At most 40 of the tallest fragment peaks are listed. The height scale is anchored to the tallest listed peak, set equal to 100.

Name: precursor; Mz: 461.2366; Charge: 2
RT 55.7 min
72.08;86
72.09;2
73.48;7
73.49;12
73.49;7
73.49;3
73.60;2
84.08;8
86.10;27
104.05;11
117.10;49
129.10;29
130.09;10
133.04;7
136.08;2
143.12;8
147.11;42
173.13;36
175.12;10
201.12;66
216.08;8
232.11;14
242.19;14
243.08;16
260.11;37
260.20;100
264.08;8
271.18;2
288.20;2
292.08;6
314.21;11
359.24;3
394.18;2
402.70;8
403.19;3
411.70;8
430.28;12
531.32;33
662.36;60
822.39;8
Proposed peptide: VC(cam)MTAALR 0.99
Modified residues: carbamidomethylation on C2 | Formula: C37H68N12O11S2 | Precursor error: +1.6 ppm | Matched intensity: 44% | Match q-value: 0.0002
Ion assignments:
y1 175.12
y2 288.20
y3 359.24
y4 430.28
y5 531.32
y6 662.36
y7 822.39
y7 2+ 411.70
b2 260.11
y2-NH3 271.18
y7-H2O 2+ 402.70
a2 232.11
int(C(cam)M-CO) 264.08
int(C(cam)M) 292.08
V immonium 72.08
L/I immonium 86.10
M immonium 104.05
C(cam) immonium 133.04

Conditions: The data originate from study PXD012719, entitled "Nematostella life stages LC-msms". The origin of the sample is Nematostella vectensis. Cleavage enzyme: trypsin. Instrument: Q Exactive (fragmentation by HCD).